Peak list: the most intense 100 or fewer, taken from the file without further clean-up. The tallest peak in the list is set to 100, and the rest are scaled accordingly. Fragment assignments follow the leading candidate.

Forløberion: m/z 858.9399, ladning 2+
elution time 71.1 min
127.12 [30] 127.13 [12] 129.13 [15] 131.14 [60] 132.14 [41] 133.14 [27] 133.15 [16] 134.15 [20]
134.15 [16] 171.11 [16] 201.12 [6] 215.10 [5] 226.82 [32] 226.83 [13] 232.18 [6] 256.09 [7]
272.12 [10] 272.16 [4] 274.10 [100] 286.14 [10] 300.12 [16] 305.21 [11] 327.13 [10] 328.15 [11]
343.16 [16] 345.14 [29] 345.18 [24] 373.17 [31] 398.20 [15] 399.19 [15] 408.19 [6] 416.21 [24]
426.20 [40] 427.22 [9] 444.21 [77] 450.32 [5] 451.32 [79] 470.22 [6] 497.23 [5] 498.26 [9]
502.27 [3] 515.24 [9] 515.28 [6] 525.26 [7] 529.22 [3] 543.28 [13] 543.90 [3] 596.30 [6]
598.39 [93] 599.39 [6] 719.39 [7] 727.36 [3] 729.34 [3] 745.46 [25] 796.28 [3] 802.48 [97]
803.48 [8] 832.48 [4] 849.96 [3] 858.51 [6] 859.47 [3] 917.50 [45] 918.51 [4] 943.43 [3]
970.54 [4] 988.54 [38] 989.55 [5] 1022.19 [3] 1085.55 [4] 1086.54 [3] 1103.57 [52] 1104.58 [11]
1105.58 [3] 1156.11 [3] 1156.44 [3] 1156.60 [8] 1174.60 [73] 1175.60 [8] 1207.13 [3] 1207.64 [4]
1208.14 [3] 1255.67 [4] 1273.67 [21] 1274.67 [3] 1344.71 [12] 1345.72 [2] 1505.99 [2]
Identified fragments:
y1 451.32
y2 598.39
y3 745.46
y4 802.48
y5 917.50
y6 988.54
y7 1103.57
y8 1174.60
y9 1273.67
y10 1344.71
b3 274.10
b4 373.17
b5 444.21
b6 543.28
b8 729.34
y6-H2O 970.54
y7-H2O 1085.55
y7-NH3 1086.54
y8-H2O 1156.60
y9-H2O 1255.67
b3-H2O 256.09
b5-H2O 426.20
b6-H2O 525.26
b7-H2O 596.30
a4 345.18
a5 416.21
a6 515.28
VA internal 171.11
DV internal 215.10
GDV internal 272.12
DVA internal 286.14
GDVA internal 343.16
intact tag 305.21
tag reporter 127.12
tag reporter 127.13
tag reporter 129.13
tag reporter 131.14
tag reporter 132.14
tag reporter 133.14
tag reporter 133.15
tag reporter 134.15
tag reporter 134.15
y2 iso1 599.39
y4 iso1 803.48
y5 iso1 918.51
y6 iso1 989.55
y7 iso1 1104.58
y7 iso2 1105.58
y8 iso1 1175.60
y9 iso1 1274.67
y10 iso1 1345.72
Putative peptide: TGDVAVADADGFFK(tmtpro)
How sure: very strong, 99%
Modifications: a TMTpro tag on K14
Share of listed intensity explained: 83%
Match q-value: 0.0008
Source protein: Long-chain-fatty-acid--CoA ligase (fadD, Q6MM42)
Protein positions: 436-449
Order taken from the database: T1-D3

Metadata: Protease used: trypsin. The instrument used was Orbitrap Fusion Lumos.